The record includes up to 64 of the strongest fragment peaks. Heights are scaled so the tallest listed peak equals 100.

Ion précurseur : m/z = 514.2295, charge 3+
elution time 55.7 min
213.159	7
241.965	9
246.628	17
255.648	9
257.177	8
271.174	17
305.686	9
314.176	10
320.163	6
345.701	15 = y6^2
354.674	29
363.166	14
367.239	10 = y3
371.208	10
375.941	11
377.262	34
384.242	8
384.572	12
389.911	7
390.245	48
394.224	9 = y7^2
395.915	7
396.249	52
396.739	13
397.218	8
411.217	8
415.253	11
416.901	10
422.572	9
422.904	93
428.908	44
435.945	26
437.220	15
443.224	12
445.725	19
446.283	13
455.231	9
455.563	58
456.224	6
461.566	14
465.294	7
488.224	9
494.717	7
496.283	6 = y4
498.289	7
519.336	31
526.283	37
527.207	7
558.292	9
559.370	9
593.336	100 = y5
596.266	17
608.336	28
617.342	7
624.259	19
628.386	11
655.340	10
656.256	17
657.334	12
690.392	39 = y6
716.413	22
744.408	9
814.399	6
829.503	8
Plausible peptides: {"AR(+6.02)S(+79.97)WS(+79.97)PPPEVSR(+6.02)": "60%"}

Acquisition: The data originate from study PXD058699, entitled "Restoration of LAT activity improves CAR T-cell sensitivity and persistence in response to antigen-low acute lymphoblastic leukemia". Sample: Homo sapiens. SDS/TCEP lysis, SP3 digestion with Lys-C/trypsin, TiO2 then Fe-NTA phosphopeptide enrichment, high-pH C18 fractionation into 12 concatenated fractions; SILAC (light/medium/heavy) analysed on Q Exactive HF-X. Sample conditions: strain: Jurkat (CD22BBz CAR clone) co-incubated with NALM6; material: cells; time: 15 min co-incubation; extract: phosphopeptides (TiO2 and Fe-NTA enrichment); fraction: high pH fraction 11. Protease used: trypsin. Mass spectrometer Q Exactive HF-X, fragmentation HCD.